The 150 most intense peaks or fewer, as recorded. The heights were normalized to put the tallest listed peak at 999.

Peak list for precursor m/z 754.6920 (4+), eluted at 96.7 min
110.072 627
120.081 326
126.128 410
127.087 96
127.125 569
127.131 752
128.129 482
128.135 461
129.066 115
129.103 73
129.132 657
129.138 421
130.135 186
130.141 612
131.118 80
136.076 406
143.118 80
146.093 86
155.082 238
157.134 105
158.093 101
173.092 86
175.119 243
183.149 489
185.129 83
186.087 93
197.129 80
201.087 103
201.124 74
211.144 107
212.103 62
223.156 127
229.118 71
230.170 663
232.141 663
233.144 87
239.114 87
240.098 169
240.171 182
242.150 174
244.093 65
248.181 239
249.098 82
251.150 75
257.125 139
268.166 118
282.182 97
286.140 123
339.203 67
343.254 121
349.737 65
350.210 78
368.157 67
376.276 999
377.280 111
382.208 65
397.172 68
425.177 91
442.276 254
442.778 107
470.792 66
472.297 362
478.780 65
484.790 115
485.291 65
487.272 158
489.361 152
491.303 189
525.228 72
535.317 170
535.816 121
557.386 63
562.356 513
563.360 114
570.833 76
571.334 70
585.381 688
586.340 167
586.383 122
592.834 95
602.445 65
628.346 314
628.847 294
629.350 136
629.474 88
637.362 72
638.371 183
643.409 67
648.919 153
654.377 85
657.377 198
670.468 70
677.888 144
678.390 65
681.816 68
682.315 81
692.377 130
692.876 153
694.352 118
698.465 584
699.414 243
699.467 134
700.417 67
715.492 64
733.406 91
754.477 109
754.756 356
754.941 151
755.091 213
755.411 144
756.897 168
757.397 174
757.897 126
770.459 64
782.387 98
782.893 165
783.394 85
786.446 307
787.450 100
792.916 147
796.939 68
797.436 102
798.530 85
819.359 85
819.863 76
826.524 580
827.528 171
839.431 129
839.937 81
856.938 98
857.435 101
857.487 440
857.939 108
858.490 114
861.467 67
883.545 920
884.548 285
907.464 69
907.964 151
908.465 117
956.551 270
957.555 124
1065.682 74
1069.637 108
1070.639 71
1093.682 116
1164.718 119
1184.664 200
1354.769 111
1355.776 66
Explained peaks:
* 376.28 = y1 +K[TMT6plex]
* 562.36 = y2 +W
* 699.41 = y3 +H
* 350.21 = y3 2+
* 786.45 = y4 +S
* 857.49 = y5 +A
* 956.55 = y6 +V
* 478.78 = y6 2+
* 1069.64 = y7 +I
* 535.32 = y7 2+
* 1184.66 = y8 +D
* 592.83 = y8 2+
* 1354.77 = y10 +GI
* 677.89 = y10 2+
* 343.25 = b1 +[TMT6plex]-L
* 472.30 = b2 +E
* 585.38 = b3 +L
* 698.47 = b4 +L
* 826.52 = b5 +Q
* 883.55 = b6 +G
* 1093.68 = b8 +PI
* 1164.72 = b9 +A
* 733.41 = y11-NH3 2+
* 796.94 = y12-H2O 2+
* 797.44 = y12-NH3 2+
* 861.47 = y13-NH3 2+
* 557.39 = a3
* 670.47 = a4
* 798.53 = a5
* 1065.68 = a8
* 127.09 = GP-CO internal
* 155.08 = GP internal
* 157.13 = IA-CO internal
* 158.09 = QG-CO internal
* 183.15 = PI-CO internal
* 185.13 = IA internal
* 186.09 = QG internal
* 201.12 = ID-CO internal
* 211.14 = PI internal
* 229.12 = ID internal
* 242.15 = LQ internal
* 257.13 = QQ internal
* 268.17 = GPI internal
* 282.18 = PIA internal
* 286.14 = GID internal
* 339.20 = GPIA internal
* 110.07 = immonium H
* 230.17 = intact tag
* 126.13 = reporter ion
* 127.13 = reporter ion
* 127.13 = reporter ion
* 128.13 = reporter ion
* 128.14 = reporter ion
* 129.13 = reporter ion
* 129.14 = reporter ion
* 130.14 = reporter ion
* 130.14 = reporter ion
* 377.28 = y1 iso1
* 535.82 = y7 2+ iso1
* 563.36 = y2 iso1
* 586.38 = b3 iso1
* 678.39 = y10 2+ iso1
* 699.47 = b4 iso1
* 700.42 = y3 iso1
* 787.45 = y4 iso1
* 827.53 = b5 iso1
* 858.49 = y5 iso1
* 884.55 = b6 iso1
* 957.56 = y6 iso1
* 1070.64 = y7 iso1
* 1355.78 = y10 iso1
Sequence: [TMT6plex]-LELLQGPIALQQQGIDIVASHWK[TMT6plex] (prob. 99%)
Matched intensity: 62%
Observed mass: 3014.739 Da

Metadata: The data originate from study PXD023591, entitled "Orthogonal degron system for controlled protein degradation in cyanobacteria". This sample is of Synechococcus elongatus PCC 7942 = FACHB-805 origin. Recorded for this sample: strain: PCC 7942; method: TMT labelling, nanoLC-MS/MS Q Exactive HF-X, HCD DDA; mixed conditions: uninduced, 2 h induced, 4 h induced degron system (3 replicates each). The enzyme used for digestion was trypsin.